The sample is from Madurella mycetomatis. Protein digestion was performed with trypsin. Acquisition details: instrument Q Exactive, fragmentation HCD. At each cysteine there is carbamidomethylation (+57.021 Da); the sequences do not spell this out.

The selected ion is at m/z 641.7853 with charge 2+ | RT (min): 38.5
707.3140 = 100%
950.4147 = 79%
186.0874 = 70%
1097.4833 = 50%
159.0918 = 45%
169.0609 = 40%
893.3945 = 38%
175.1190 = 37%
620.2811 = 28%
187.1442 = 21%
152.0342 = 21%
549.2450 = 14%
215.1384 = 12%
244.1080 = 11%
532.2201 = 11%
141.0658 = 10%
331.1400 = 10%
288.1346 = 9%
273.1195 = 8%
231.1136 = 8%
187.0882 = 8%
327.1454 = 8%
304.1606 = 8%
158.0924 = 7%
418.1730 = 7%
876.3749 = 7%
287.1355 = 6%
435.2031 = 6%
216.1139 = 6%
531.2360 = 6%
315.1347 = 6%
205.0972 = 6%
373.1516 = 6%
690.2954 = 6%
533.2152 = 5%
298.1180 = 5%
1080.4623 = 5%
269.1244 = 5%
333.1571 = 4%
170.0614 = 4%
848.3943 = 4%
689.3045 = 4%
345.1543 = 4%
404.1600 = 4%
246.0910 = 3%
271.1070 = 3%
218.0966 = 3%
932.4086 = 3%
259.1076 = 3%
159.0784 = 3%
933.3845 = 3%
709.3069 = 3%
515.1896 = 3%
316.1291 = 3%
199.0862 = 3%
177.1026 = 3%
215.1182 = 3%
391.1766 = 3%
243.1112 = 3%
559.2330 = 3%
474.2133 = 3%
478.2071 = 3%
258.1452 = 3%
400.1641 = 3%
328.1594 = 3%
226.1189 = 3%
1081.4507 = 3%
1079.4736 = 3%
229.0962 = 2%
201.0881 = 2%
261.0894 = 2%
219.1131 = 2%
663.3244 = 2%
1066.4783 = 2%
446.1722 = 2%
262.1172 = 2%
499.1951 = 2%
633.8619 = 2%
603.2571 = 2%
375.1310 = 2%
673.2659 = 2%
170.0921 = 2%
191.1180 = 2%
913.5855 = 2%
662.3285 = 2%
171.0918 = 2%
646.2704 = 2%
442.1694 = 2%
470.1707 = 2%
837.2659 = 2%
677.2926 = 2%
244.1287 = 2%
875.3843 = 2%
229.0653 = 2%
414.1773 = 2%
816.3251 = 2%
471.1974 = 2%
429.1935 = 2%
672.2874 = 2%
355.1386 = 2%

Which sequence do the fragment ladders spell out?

Converting the precursor at m/z 641.7853 (2+) to neutral mass gives 1281.556 Da.

y ladder, read from the C-terminal end, beginning with water plus a proton (19.018):
y1 175.1190: +156.1012 = R
y2 304.1606: +129.0416 = E
y3 435.2031: +131.0425 = M
y4 549.2450: +114.0419 = N
y5 620.2811: +71.0361 = A
y6 707.3140: +87.0329 = S
y7 893.3945: +186.0805 = W
y8 950.4147: +57.0202 = G
y9 1097.4833: +147.0686 = F
The whole peptide (MH+) lies 185.08 above the last y ion, matching a gap that may be A + N, or G + Q (this step gives no order)

With a proton (1.007) as the starting point, the b ladder from the N-terminus reads:
b2 186.0874: +185.0801 = a gap that may be A + N, or G + Q (this step gives no order)
b3 333.1571: +147.0697 = F

Combined: [gap 185.0801]FGWSANMER. These steps give only the mass of each gap.

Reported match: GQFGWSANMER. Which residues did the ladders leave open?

Gap 185.0801 -> GQ (185.080)
Whole peptide: calculated 1281.556 Da, measured 1281.556.

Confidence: almost certain
Peaks accounted for: 158.09 a2, 159.09 Imm-W, 169.06 b2-NH3, 175.12 y1, 177.10 internal-FG-CO, 186.09 b2, 205.10 internal-FG, 216.11 internal-GW-CO, 218.10 internal-NM-CO, 244.11 internal-GW, 246.09 internal-NM, 261.09 internal-ME, 273.12 internal-SAN, 287.14 y2-NH3, 304.16 y2, 316.13 b3-NH3, 331.14 internal-GWS, 333.16 b3, 345.15 y6-H2O(2+), 373.15 b4-NH3, 375.13 internal-NME, 391.18 internal-FGW, 404.16 internal-SANM, 418.17 y3-NH3, 435.20 y3, 446.17 internal-ANME, 478.21 internal-FGWS, 531.24 y4-H2O, 532.22 y4-NH3, 549.25 y4, 559.23 b5-NH3, 603.26 y5-NH3, 620.28 y5, 689.30 y6-H2O, 707.31 y6, 875.38 y7-H2O, 876.37 y7-NH3, 893.39 y7, 932.41 y8-H2O, 933.38 y8-NH3, 950.41 y8, 1079.47 y9-H2O, 1080.46 y9-NH3, 1097.48 y9